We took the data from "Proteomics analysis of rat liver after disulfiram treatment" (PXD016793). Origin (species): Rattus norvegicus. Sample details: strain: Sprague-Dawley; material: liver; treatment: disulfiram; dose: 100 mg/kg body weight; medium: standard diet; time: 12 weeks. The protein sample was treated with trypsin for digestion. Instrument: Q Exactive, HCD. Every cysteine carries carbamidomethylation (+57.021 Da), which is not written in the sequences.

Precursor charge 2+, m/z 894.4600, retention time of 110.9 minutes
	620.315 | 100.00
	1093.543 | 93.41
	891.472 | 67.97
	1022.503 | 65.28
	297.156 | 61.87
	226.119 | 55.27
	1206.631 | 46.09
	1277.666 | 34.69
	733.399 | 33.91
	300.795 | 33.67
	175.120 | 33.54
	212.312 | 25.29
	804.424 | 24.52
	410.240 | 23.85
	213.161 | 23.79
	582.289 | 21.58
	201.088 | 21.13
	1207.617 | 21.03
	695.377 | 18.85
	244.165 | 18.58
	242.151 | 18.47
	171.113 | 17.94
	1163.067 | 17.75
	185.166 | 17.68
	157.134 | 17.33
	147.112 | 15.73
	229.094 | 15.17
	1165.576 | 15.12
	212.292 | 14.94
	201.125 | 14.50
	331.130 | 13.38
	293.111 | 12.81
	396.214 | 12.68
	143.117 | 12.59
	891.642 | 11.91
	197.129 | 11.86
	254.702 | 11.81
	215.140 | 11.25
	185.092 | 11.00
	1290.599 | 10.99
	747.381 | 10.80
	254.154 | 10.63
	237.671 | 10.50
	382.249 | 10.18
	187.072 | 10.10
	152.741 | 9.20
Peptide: VGEPQALAMSAIPGAGYR
ID confidence: almost certain
Modified residues: none | Precursor mass error: +1.0 ppm | Intensity explained: 59% | Cleavage: one end was not made by the enzyme
Peak assignments: y(6) at 620.315 | y(11) at 1093.543 | y(9) at 891.472 | y(10) at 1022.503 | internal-PQA at 297.156 | internal-PQ at 226.119 | y(12) at 1206.631 | y(13) at 1277.666 | y(7) at 733.399 | y(1) at 175.120 | y(8) at 804.424 | internal-PQAL at 410.240 | b(6) at 582.289 | b(7) at 695.377 | internal-GE at 187.072